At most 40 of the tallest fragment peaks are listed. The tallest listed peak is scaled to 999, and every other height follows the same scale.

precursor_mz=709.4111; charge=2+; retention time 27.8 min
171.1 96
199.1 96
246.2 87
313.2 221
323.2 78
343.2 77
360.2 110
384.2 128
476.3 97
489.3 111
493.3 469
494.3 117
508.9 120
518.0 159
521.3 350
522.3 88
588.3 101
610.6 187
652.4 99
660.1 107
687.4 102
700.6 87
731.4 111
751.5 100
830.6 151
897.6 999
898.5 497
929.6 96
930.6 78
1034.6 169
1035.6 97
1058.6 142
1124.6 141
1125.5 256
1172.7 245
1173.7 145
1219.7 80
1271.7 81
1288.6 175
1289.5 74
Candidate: VVNAHPIVVENVK [99%]
Chemical formula: C64H108N18O18; Calculated monoisotopic mass: 1416.8089 Da; Precursor mass error: -0.9 ppm; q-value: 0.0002; Order not shown by the fragments: P6-I7
Matched peaks:
| m/z | ion |
|---|---|
| 897.6 | y8 |
| 898.5 | y8 iso1 |
| 493.3 | a5 |
| 521.3 | b5 |
| 1172.7 | b11 |
| 313.2 | b3 |
| 610.6 | y11 2+ |
| 1034.6 | y9 |
| 518.0 | y9 2+ |
| 830.6 | b8 |
| 1173.7 | b11 iso1 |
| 1058.6 | b10 |
| 384.2 | b4 |
| 508.9 | y9-H2O 2+ |
| 489.3 | y4 |
| 731.4 | b7 |
| 360.2 | y3 |
| 660.1 | y12 2+ |
| 687.4 | y6 |
| 588.3 | y5 |
| 1035.6 | y9 iso1 |
| 199.1 | b2 |
| 929.6 | b9 |
| 171.1 | a2 |
| 522.3 | b5 iso1 |
| 246.2 | y2 |
| 700.6 | precursor-H2O 2+ |
| 1271.7 | b12 |
| 1219.7 | y11 |
| 343.2 | y3-NH3 |

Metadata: Recorded for this sample: organism: enrichment culture (Acetobacterium wieringae and Comamonas sp.); material: cells; medium: H2/bicarbonate minimal medium; treatment: no isoprene; time: 10 days. Digested with trypsin. Instrument = Orbitrap Fusion Lumos; fragmentation = HCD. Expect fragment mass errors of up to 0.5 m/z.